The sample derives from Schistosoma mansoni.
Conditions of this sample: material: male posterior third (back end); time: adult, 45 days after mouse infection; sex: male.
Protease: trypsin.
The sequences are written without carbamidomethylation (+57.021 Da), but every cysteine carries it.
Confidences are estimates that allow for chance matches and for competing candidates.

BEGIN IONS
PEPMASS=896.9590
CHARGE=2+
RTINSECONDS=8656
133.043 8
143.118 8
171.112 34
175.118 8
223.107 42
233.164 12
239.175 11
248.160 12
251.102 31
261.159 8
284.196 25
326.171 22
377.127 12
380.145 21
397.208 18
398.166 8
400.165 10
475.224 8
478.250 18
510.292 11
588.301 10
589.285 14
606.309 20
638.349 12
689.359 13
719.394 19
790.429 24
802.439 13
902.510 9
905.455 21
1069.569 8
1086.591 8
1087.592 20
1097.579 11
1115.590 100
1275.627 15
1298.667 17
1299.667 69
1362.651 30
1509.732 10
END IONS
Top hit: VAIFSCPLDALQTETK
Confidence: 99%
Other possibilities: n/a
Modified residues: only the fixed ones
Molecular formula: C79H129N19O26S
Cleavages seen: 11 of 15
Source protein: T-complex protein 1 subunit theta (G4VPS5)
Protein positions: 239-254
Protein's organism: Schistosoma mansoni
Assignments: 1115.590 y(10), 171.112 b(2), 1362.651 y(12), 284.196 b(3), 790.429 y(7), 326.171 internal-PLD, 905.455 y(8), 606.309 y(5), 719.394 y(6), 478.250 y(4), 397.208 internal-PLDA, 1275.627 y(11), 589.285 y(5)-NH3, 638.349 internal-PLDALQ, 233.164 internal-IF-CO, 248.160 y(2), 510.292 internal-PLDAL, 1097.579 y(10)-H2O, 588.301 y(5)-H2O, 1509.732 y(13), 133.043 imm. C(cam), 261.159 internal-IF, 143.118 a(2)